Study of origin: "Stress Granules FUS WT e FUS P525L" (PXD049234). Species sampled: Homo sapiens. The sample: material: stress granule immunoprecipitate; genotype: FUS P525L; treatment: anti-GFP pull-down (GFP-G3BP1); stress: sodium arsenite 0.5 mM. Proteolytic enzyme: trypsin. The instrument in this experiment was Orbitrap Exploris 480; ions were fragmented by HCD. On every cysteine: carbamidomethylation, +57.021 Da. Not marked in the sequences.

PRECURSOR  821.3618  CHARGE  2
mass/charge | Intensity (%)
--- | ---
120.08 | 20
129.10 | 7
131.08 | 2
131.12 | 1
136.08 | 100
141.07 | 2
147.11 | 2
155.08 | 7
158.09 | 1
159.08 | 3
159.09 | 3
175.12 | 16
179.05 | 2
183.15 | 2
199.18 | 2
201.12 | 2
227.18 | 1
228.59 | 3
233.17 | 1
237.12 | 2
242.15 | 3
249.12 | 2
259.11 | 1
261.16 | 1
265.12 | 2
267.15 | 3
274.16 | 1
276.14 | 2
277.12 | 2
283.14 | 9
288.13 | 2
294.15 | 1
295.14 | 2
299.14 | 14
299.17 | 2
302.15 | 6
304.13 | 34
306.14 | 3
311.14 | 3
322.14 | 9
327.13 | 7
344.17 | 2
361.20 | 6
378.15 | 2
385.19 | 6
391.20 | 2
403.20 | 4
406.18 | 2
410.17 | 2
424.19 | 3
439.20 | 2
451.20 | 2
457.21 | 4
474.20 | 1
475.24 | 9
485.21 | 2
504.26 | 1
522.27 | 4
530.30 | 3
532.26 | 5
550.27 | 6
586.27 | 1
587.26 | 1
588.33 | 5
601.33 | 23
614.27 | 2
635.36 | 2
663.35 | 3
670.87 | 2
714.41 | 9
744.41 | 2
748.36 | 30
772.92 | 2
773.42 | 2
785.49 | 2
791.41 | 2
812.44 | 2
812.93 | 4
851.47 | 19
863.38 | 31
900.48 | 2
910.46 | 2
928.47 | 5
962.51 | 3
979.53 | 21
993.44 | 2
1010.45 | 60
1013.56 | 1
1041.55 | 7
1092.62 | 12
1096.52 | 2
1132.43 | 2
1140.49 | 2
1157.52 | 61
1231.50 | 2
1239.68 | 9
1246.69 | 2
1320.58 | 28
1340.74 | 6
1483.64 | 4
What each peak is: 175.12: y1 +R, 361.20: y2 +W, 475.24: y3 +N, 588.33: y4 +L, 748.36: y5 +C, 863.38: y6 +D, 1010.45: y7 +F, 1157.52: y8 +F, 1320.58: y9 +Y, 1483.64: y10 +Y, 159.08: b2 +GT, 322.14: b3 +Y, 485.21: b4 +Y, 158.09: y1-NH3, 344.17: y2-NH3, 1140.49: y8-NH3, 141.07: b2-H2O, 304.13: b3-H2O, 614.27: b5-H2O, 131.08: a2, 294.15: a3, 457.21: a4, 237.12: int TY-CO, 265.12: int TY, 267.15: int FF-CO, 283.14: int YF-CO, 295.14: int FF, 299.14: int YY-CO, 311.14: int YF, 327.13: int YY, 410.17: int FFD, 474.20: int YYF, 120.08: F immonium, 136.08: Y immonium, 159.09: W immonium
Peptide: GTYYFFDCLNWR (firm)
PTMs: only the fixed ones; Molecular formula: C78H100N18O20S; Calculated monoisotopic mass: 1640.7082 Da; Precursor error: +0.5 ppm; Bond coverage: 10 of 11; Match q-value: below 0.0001; Source protein: CCR4-NOT transcription complex subunit 2 (CNOT2, Q9NZN8); Position in protein: 497-508; Measured neutral mass: 1640.709 Da